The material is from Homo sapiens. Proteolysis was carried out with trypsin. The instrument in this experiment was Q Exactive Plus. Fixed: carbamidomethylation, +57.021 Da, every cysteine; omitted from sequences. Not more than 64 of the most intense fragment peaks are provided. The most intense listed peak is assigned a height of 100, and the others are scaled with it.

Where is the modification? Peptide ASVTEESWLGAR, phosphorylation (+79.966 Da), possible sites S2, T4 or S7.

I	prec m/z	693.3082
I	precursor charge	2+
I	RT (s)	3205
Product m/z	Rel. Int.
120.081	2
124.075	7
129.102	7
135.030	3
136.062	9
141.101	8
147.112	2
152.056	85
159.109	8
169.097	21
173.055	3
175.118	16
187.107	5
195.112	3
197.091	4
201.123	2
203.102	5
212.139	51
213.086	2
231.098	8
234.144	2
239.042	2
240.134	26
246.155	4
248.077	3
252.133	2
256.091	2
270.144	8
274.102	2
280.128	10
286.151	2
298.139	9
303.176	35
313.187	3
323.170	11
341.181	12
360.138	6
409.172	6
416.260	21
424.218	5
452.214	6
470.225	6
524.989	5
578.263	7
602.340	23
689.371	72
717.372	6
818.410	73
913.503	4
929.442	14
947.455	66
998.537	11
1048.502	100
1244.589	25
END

The site turns out to be S2: AS(+79.97)VTEESWLGAR. The signal assigned to b2 at 239.042 and y9 at 1048.502 is compatible with S2 and not with T4. Supporting ion data: y6 at 689.371, y7 at 818.410 and y9 at 1048.502. Fit: S2, not S7.

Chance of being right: 99%
Peaks accounted for: y1 +R (175.118) | y2 +A (246.155) | y3 +G (303.176) | y4 +L (416.260) | y5 +W (602.340) | y6 +S (689.371) | y7 +E (818.410) | y8 +E (947.455) | y9 +T (1048.502) | b2 +AS(+79.97) (239.042) | y3-NH3 (286.151) | y8-H2O (929.442) | b3-H3PO4 (240.134) | b4-H3PO4 (341.181) | b5-H3PO4 (470.225) | internal-VT (201.123) | internal-TE-CO (203.102) | internal-TE-H2O (213.086) | internal-TE (231.098) | internal-TEE (360.138)